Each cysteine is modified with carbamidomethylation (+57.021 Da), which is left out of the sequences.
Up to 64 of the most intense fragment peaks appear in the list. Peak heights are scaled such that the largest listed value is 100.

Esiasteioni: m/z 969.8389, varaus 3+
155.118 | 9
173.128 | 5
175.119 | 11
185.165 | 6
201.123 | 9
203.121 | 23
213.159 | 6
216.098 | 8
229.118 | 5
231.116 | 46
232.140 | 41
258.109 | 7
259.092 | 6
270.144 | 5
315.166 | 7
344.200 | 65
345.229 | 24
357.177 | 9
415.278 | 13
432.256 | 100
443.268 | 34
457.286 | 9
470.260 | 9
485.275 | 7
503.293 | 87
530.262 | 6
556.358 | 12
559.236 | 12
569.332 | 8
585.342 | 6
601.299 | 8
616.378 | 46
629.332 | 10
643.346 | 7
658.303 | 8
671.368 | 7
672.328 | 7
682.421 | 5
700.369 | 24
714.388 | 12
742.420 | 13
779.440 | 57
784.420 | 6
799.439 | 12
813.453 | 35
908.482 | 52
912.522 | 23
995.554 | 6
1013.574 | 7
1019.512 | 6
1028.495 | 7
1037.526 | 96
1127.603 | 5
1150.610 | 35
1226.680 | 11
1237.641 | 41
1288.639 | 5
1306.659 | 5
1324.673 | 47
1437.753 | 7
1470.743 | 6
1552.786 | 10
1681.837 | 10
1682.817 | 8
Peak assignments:
173.128 int(VT-CO)
175.119 y1
185.165 int(LV-CO)
201.123 int(VT)
203.121 a2
213.159 int(LV)
216.098 int(TN)
229.118 int(ID)
231.116 b2
232.140 y2
258.109 int(DAA)
259.092 int(EE)
315.166 int(VTN)
344.200 b3
357.177 int(DAAV)
432.256 y4
443.268 b4
457.286 int(MLVI)
503.293 y5
556.358 b5
616.378 y6
742.420 b7
779.440 y7
813.453 b8
908.482 y8
912.522 b9
995.554 b10-H2O
1013.574 b10
1019.512 y9-H2O
1037.526 y9
1127.603 b11
1150.610 y10
1226.680 b12
1237.641 y11
1306.659 y12-H2O
1324.673 y12
1437.753 y13
1470.743 b14
1552.786 y14
1681.837 y15
Sequences that fit:
#1 VMLVIDAAVTNVEDLSSLEEYLASLGR (99%)
Modifications: none
Formula: C127H211N31O44S
Intensity explained: 82%
From protein: Neuroglobin (NGB, Q9NPG2)
Protein positions: 68-94
Precursor neutral mass: 2906.495 Da
Stretches of unproven order: V1-M2, D6-A7, S24-L25

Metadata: Organism: Homo sapiens. Protein cleavage by trypsin. Which fragmentation method? HCD.